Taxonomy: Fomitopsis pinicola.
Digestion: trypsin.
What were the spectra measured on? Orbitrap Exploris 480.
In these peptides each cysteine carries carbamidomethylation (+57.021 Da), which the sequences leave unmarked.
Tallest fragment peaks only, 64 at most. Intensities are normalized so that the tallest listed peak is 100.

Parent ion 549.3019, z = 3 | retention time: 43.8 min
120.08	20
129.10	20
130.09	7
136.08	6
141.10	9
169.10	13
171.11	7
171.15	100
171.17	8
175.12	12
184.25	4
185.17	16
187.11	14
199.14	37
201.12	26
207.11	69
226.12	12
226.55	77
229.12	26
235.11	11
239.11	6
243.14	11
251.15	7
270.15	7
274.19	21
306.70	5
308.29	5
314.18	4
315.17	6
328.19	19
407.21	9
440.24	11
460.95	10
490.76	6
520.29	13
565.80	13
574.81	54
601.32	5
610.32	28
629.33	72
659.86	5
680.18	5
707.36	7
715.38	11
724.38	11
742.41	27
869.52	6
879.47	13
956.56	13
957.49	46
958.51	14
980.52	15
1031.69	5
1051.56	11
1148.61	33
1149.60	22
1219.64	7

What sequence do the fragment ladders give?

Neutral precursor mass: 1644.884 Da, from m/z 549.3019 at charge 3+.

Here is the y series, read from the C-terminus and starting from water plus a proton (19.018):
y1 175.12: +156.10 = R
y2 274.19: +99.07 = V
y(n) 629.33: +355.14 = an unread stretch
y(n) 742.41: +113.08 = L/I
y(n) 879.47: +137.06 = H
y(n) 980.52: +101.05 = T
y(n) 1051.56: +71.04 = A
y(n) 1148.61: +97.05 = P
y(n) 1219.64: +71.03 = A
What remains between the final y ion and the whole peptide (MH+)? 426.25 = an unread stretch

Start at 1.007 (a proton) and follow the b series from the N-terminus:
b2 199.14: +198.13 = perhaps V + V
b3 328.19: +129.05 = E

b 328.19 plus y 1219.64 differs from the neutral mass plus two protons by 99.07 = V

Combined: [198.13]EVAPATHL[355.14]VR. These steps give only the mass of each gap. L is written for L/I.

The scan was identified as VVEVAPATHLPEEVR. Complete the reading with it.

198.13 = VV (calculated 198.137)
355.14 = PEE (calculated 355.138)
Calculated mass 1644.884 Da; observed 1644.884 Da.

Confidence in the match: secure, 99%
Marked peaks: 141.10 [internal AP-CO] | 169.10 [internal AP] | 171.11 [internal VA] | 171.15 [a2] | 175.12 [y1] | 199.14 [b2] | 201.12 [internal VE-CO] | 229.12 [internal VE] | 239.11 [internal TH] | 251.15 [internal HL] | 270.15 [internal PAT] | 274.19 [y2] | 315.17 [y5++] | 328.19 [b3] | 407.21 [internal PATH] | 440.24 [y7++] | 490.76 [y8++] | 520.29 [internal PATHL] | 565.80 [y10-H2O++] | 574.81 [y10++] | 601.32 [y11-H2O++] | 610.32 [y11++] | 629.33 [y5] | 659.86 [y12++] | 715.38 [y13-H2O++] | 724.38 [y13++] | 742.41 [y6] | 879.47 [y7] | 980.52 [y8] | 1051.56 [y9] | 1148.61 [y10] | 1219.64 [y11]